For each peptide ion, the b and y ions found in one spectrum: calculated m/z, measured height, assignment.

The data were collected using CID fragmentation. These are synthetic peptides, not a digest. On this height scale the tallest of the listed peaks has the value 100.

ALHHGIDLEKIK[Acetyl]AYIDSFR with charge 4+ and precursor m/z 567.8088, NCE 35
185.128=2 <b2>
248.798=4 <b7^3+>
258.638=2 <b5^2+>
262.627=2 <y4^2+>
286.492=1 <b8^3+>
315.180=10 <b6^2+>
319.169=5 <y5^2+>
322.187=4 <y2>
372.693=11 <b7^2+>
385.545=1 <y9^3+>
400.701=4 <y6^2+>
409.219=16 <y3>
409.900=5 <b11^3+>
428.243=2 <y10^3+>
429.235=9 <b8^2+>
436.219=3 <y7^2+>
459.246=4 <b4>
466.602=12 <b12^3+>
471.258=1 <y11^3+>
490.281=28 <b13^3+>
493.756=6 <b9^2+>
508.952=3 <y12^3+>
516.268=6 <b5>
521.272=6 <y8^2+>
524.246=91 <y4>
544.635=35 <b14^3+>
582.330=4 <b15^3+>
614.346=3 <b11^2+>
620.672=6 <b16^3+>
629.352=6 <b6>
637.330=35 <y5>
641.861=3 <y10^2+>
649.683=9 <y16^3+>
695.369=38 <y17^3+>
698.705=1 <b18^3+>
699.399=11 <b12^2+>
706.383=12 <y11^2+>
733.064=3 <y18^3+>
734.917=65 <b13^2+>
744.379=4 <b7>
762.925=13 <y12^2+>
800.394=9 <y6>
816.449=100 <b14^2+>
820.438=24 <y13^2+>
857.463=4 <b8>
871.431=6 <y7>
872.991=4 <b15^2+>
905.491=2 <y15^2+>
930.504=1 <b16^2+>
986.505=3 <b9>

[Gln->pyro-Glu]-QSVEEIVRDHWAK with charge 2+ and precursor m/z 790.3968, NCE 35
298.140=3 <b3>
404.229=18 <y3>
406.712=1 <y6^2+>
427.182=6 <b4>
456.246=3 <y7^2+>
512.788=22 <y8^2+>
520.256=1 <b9^2+>
541.288=28 <y4>
556.225=15 <b5>
577.309=10 <y9^2+>
588.786=36 <b10^2+>
641.831=14 <y10^2+>
656.315=11 <y5>
669.309=7 <b6>
681.826=56 <b11^2+>
691.365=4 <y11^2+>
717.344=100 <b12^2+>
768.377=76 <b7>
812.416=18 <y6>
911.485=19 <y7>
924.479=11 <b8>
1024.569=6 <y8>
1039.505=70 <b9>
1153.611=5 <y9>
1176.564=59 <b10>
1362.644=16 <b11>
1433.681=10 <b12>

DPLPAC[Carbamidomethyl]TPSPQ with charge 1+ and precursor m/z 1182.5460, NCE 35
428.214=11 <y4>
494.261=2 <b5>
529.262=7 <y5>
654.292=5 <b6>
689.292=7 <y6>
755.339=51 <b7>
852.392=1 <b8>
857.382=100 <y8>
939.424=30 <b9>
970.466=23 <y9>
1036.477=4 <b10>
1067.519=5 <y10>

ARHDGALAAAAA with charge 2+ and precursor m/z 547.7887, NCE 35
303.166=1 <y4>
361.191=2 <b7^2+>
374.203=2 <y5>
396.709=4 <b8^2+>
432.228=27 <b9^2+>
467.746=75 <b10^2+>
480.231=1 <b4>
503.265=100 <b11^2+>
512.270=2 <y11^2+>
721.374=3 <b7>
792.411=5 <b8>
863.448=4 <b9>
934.485=2 <b10>

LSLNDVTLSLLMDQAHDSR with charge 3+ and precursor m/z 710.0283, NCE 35
262.151=8 <y2>
377.178=2 <y3>
414.683=2 <y7^2+>
428.250=3 <b4>
480.204=5 <y8^2+>
514.237=3 <y4>
536.746=10 <y9^2+>
543.277=6 <b5>
585.274=2 <y5>
593.288=23 <y10^2+>
636.804=43 <y11^2+>
642.346=48 <b6>
693.346=25 <y12^2+>
713.333=2 <y6>
743.870=89 <y13^2+>
793.404=45 <y14^2+>
828.359=4 <y7>
850.917=58 <y15^2+>
856.477=2 <b8>
907.939=100 <y16^2+>
933.967=4 <b17^2+>
943.509=9 <b9>
959.400=5 <y8>
964.481=91 <y17^2+>
977.483=3 <b18^2+>
1007.997=46 <y18^2+>
1056.594=2 <b10>
1072.484=4 <y9>
1185.568=1 <y10>

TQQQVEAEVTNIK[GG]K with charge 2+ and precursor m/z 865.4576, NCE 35
358.172=9 <b3>
389.251=23 <y2>
473.272=1 <y7^2+>
486.231=13 <b4>
502.335=10 <y3>
573.312=2 <y9^2+>
585.299=24 <b5>
616.378=28 <y4>
622.846=2 <y10^2+>
686.875=4 <y11^2+>
714.342=13 <b6>
717.425=57 <y5>
750.904=37 <y12^2+>
785.379=21 <b7>
792.405=13 <b13^2+>
814.934=7 <y13^2+>
816.494=43 <y6>
914.421=12 <b8>
945.536=45 <y7>
1013.490=13 <b9>
1016.573=52 <y8>
1114.537=8 <b10>
1145.616=100 <y9>
1228.580=3 <b11>
1244.684=38 <y10>
1341.664=13 <b12>
1372.743=19 <y11>
1500.802=11 <y12>
1583.802=9 <b13>